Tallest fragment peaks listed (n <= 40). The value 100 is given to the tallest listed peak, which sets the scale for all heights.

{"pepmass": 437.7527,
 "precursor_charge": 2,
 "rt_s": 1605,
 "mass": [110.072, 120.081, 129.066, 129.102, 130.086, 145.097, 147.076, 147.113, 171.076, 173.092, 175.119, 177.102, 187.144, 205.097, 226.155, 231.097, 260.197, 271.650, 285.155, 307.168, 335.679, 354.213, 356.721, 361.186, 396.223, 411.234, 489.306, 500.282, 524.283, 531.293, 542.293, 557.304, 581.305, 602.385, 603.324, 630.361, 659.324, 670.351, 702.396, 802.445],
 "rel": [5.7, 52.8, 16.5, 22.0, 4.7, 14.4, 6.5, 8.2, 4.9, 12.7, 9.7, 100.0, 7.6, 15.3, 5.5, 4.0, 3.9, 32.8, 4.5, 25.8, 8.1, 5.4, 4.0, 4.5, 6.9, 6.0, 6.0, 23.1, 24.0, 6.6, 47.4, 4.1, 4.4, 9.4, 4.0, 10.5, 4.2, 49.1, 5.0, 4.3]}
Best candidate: GSQLTQLK
P(correct): 0.90
Modified residues: none
Molecular formula: C37H67N11O13
Theoretical neutral mass: 873.4920 Da
Precursor mass error: -1.3 ppm
Bonds covered: 4 of 7
Protein: Nucleolar protein involved in 40S ribosome biogenesis (A0A0F7SI16)
Organism: Phaffia rhodozyma
Matched peaks: 129.102 (y(1)-H2O); 130.086 (y(1)-NH3); 147.113 (y(1)); 260.197 (y(2)); 356.721 (y(6)-H2O++); 489.306 (y(4)); 602.385 (y(5))

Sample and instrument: Material from Phaffia rhodozyma was analysed. Conditions of this sample: strain: CBS 6938; genotype: wild type; material: cells; time: 12 h culture; extract: K-ε-GG ubiquitin remnant peptide enrichment. The sample was digested using trypsin. Data were collected with HCD fragmentation on Q Exactive HF-X.